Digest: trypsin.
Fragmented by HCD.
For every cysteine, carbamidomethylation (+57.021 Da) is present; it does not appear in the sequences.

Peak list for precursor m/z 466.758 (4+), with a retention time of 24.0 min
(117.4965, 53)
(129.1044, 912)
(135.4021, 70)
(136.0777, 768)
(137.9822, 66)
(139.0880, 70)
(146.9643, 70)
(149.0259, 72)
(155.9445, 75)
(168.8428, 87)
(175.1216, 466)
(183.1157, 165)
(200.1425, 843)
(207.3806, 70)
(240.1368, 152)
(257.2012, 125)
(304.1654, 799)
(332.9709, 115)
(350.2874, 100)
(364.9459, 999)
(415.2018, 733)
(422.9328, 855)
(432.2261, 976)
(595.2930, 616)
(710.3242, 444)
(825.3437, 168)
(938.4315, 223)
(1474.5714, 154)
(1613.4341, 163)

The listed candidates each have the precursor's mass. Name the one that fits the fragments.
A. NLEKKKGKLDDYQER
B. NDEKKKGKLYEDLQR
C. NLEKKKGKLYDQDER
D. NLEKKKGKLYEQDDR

Answer: A, NLEKKKGKLDDYQER.

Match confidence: very high
Fragment matches: 432.2261 (y3); 200.1425 (a2); 304.1654 (y2); 136.0777 (Y immonium); 415.2018 (y3-NH3); 595.2930 (y4); 175.1216 (y1); 710.3242 (y5); 938.4315 (y7); 825.3437 (y6); 257.2012 (int. KK)